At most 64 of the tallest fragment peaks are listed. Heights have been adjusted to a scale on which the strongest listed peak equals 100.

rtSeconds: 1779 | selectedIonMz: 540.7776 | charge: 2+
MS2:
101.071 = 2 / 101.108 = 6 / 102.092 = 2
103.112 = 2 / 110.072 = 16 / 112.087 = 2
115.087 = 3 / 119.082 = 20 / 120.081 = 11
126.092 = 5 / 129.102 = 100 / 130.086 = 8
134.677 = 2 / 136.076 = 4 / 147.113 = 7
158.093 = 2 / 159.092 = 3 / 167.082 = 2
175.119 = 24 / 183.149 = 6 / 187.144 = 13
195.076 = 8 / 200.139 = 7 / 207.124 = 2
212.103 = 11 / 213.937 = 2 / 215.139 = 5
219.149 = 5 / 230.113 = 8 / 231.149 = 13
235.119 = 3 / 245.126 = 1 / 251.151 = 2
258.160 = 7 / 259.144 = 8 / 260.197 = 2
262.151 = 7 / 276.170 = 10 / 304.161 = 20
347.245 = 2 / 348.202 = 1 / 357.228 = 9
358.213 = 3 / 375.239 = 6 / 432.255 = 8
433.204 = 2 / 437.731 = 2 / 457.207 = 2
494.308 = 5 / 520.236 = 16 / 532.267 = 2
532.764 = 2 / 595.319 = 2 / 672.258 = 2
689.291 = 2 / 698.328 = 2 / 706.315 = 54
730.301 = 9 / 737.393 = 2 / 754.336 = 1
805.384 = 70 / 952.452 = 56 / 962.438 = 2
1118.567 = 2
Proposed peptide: KFVWSEER
Confidence in the match: 0.99
Molecular formula: C50H73N13O14
Calculated mass: 1079.5400 Da
Matched intensity: 50%
Bond coverage: 7 of 7
Taxon: Homo sapiens
Neutral mass: 1079.541 Da
Residues the ladder does not order: none
Peak annotations: 175.119 y1; 304.161 y2; 433.204 y3; 520.236 y4; 706.315 y5; 805.384 y6; 952.452 y7; 276.170 b2; 375.239 b3; 158.093 y1-17; 689.291 y5-17; 258.160 b2-18; 259.144 b2-17; 357.228 b3-18; 358.213 b3-17; 101.108 a1; 347.245 a3; 532.267 p-17^2; 112.087 imm R-17; 120.081 imm F; 159.092 imm W; 532.764 p-17^2 isotope

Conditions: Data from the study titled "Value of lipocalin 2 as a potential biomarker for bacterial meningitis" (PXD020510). Sample origin: Homo sapiens. The sample: material: cerebrospinal fluid. The sample was digested using trypsin. Measured on Q Exactive HF.